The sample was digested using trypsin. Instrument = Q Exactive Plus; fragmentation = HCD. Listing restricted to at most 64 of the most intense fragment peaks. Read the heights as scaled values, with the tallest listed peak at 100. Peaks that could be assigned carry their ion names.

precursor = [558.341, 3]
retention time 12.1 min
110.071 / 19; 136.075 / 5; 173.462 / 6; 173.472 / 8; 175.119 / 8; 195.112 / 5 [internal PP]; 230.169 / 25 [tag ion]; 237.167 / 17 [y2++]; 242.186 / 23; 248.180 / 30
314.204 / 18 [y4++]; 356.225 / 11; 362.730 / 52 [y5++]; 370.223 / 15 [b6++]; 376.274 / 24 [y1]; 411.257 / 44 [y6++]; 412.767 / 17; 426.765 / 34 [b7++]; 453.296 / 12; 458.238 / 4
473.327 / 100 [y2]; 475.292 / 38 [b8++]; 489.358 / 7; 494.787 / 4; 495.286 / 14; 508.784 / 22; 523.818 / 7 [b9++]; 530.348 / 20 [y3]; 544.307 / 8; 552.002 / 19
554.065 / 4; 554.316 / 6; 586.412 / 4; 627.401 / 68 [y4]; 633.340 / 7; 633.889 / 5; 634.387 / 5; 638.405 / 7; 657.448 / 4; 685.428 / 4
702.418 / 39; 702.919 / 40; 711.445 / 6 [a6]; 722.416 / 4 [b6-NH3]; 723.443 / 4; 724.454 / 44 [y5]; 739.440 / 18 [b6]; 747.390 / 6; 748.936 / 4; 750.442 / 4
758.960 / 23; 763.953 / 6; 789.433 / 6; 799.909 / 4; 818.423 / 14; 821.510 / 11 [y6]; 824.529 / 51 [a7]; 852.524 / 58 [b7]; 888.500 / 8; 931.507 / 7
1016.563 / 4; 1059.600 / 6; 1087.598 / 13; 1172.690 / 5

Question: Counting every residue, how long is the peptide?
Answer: Residue count: 13.

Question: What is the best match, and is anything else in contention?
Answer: [+229.1629]-RGPGAALPPPGPK[+229.1629] - very likely

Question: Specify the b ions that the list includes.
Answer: b6, b7, b8 and b9.

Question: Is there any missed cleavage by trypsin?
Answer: 1 missed: after R1.